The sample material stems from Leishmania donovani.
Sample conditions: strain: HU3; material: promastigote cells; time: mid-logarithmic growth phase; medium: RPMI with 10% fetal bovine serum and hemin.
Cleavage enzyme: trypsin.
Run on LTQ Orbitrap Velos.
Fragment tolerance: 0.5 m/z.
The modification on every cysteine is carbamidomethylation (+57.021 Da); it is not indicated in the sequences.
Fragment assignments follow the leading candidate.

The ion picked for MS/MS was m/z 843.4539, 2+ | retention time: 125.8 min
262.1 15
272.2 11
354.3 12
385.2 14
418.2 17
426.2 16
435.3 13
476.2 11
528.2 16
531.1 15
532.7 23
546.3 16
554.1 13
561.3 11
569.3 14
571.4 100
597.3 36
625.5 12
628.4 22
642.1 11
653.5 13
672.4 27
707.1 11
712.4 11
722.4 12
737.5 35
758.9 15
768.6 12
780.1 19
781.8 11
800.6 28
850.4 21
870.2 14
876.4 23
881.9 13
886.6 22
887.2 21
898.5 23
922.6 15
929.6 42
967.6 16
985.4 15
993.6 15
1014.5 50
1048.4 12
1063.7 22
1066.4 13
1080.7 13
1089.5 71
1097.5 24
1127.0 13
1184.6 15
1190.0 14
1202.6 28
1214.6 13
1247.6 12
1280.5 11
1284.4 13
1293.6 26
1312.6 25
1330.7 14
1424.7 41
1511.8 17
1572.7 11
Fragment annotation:
ion	m/z
y2	262.1
y5	571.4
y6	672.4
y7	800.6
y8	929.6
y9	1089.5
y10	1202.6
y11	1330.7
y12^2+	737.5
b5	597.3
b7	886.6
b8	1014.5
b12	1424.7
b13	1511.8
b11-18	1293.6
Peptide candidates:
#1 VLE(+14.02)QLCEQTPVLSR | good
Modified residues: methylation on E3
Formula: C72H124N20O24S
Theoretical neutral mass: 1684.8818 Da
Error: +6.8 ppm
Organism: Leishmania donovani
Order taken from the database: V1-L2, P10-L12